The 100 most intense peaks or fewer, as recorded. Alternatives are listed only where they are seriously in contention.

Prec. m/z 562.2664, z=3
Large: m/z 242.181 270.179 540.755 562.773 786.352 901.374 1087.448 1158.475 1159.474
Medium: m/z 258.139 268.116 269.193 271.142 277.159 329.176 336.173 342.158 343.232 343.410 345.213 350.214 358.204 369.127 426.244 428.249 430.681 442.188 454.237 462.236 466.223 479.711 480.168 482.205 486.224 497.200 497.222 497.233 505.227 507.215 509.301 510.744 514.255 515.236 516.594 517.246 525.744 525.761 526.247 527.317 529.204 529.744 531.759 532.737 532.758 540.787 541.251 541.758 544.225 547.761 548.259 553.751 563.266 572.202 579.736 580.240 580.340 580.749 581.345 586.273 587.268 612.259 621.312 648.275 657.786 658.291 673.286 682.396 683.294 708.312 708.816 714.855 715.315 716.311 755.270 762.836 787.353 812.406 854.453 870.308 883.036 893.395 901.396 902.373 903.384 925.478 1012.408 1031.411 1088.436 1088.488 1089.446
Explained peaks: 270.179 b2, 343.232 a3, 426.244 y4, 428.249 b4, 442.188 y8-H2O++, 509.301 b5-H2O, 527.317 b5, 544.225 y10++, 580.340 b6-H2O, 586.273 y5, 657.786 y13++, 658.291 y13++ isotope, 708.312 y14++, 708.816 y14++ isotope, 715.315 y6, 786.352 y7, 787.353 y7 isotope, 901.374 y8, 902.373 y8 isotope, 903.384 y8 2nd isotope, 1012.408 y9-H2O, 1087.448 y10, 1158.475 y11, 1159.474 y11 isotope
Shortlist:
- (cam)-VLTGVAGEDAEC(cam)HAAK | low
Observed mass: 1683.777 Da

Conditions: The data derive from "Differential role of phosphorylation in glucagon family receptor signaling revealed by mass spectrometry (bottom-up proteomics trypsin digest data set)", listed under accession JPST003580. The sample analysed here came from Homo sapiens. Sample details: strain: FreeStyle 293-F; material: cells; treatment: vehicle (DMSO); time: 10 min. Peptides were produced with trypsin as the protease.